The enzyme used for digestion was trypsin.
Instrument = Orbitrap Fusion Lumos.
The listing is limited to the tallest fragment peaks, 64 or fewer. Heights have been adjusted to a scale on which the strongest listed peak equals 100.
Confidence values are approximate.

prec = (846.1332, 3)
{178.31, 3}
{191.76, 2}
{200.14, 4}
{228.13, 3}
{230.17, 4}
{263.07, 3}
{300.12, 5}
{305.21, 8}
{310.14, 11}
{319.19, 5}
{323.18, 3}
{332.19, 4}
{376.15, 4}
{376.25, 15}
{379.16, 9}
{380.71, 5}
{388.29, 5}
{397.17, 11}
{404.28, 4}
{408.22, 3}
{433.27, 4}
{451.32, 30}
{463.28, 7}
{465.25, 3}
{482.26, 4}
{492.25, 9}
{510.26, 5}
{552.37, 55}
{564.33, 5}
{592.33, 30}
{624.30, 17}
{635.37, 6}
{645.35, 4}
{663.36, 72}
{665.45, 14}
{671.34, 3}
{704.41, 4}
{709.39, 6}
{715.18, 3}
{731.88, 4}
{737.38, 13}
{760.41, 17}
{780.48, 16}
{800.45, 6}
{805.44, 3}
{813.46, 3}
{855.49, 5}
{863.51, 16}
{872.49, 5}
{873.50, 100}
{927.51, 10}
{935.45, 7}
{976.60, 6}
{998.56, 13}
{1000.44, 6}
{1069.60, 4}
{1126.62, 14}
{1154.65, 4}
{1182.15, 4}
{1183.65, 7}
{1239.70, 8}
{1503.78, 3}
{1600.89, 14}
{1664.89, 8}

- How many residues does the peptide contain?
  A total of 18 residues.

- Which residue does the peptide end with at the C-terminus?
  Lysine, written K.

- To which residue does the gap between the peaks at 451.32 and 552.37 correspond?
  The step is 101.05; threonine (T) has residue mass 101.05 and matches it.

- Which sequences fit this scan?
  [TMTpro]-ASEAPLPPDSLNIM[Oxidation]DITK[TMTpro] - 99%

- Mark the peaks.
  451.32 [y1 +K[TMTpro]] | 552.37 [y2 +T] | 665.45 [y3 +I] | 780.48 [y4 +D] | 927.51 [y5 +M[Oxidation]] | 1154.65 [y7 +NI] | 376.25 [b1 +[TMTpro]-A] | 463.28 [b2 +S] | 592.33 [b3 +E] | 663.36 [b4 +A] | 760.41 [b5 +P] | 873.50 [b6 +L] | 863.51 [y5-CH4SO] | 976.60 [y6-CH4SO] | 645.35 [b4-H2O] | 855.49 [b6-H2O] | 564.33 [a3] | 200.14 [int. LN-CO] | 228.13 [int. LN] | 263.07 [int. M[Oxidation]D] | 300.12 [int. PDS] | 310.14 [int. PPD] | 376.15 [int. IM[Oxidation]D] | 397.17 [int. PPDS] | 510.26 [int. PPDSL] | 624.30 [int. PPDSLN] | 305.21 [whole tag]

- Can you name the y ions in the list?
  y1, y2, y3, y4, y5 and y7.